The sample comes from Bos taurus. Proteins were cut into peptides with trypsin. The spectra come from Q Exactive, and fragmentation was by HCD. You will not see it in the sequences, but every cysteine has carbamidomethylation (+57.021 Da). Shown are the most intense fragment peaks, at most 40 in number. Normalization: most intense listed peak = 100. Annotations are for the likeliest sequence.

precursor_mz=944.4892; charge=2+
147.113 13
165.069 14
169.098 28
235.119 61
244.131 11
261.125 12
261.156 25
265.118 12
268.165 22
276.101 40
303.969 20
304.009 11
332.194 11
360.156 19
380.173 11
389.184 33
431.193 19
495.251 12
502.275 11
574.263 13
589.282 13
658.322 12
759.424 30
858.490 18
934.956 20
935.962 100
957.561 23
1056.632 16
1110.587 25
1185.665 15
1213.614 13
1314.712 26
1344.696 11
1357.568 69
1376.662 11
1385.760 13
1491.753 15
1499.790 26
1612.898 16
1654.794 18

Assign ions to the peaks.
* 147.113 = y1
* 759.424 = y7
* 858.490 = y8
* 957.561 = y9
* 1056.632 = y10
* 1185.665 = y11
* 1314.712 = y12
* 1385.760 = y13
* 1499.790 = y14
* 1612.898 = y15
* 276.101 = b2
* 389.184 = b3
* 574.263 = b5
* 935.962 = precursor-NH3(2+)

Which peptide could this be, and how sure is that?
M[Oxidation]QINAEEVVVGDLVEVK, firm
Looks chimeric with: HPYFYAPELLYYANK (2+), giving b2 235.119, y2 261.156, y3 332.194, y5 658.322, y9 1110.587, y12 1491.753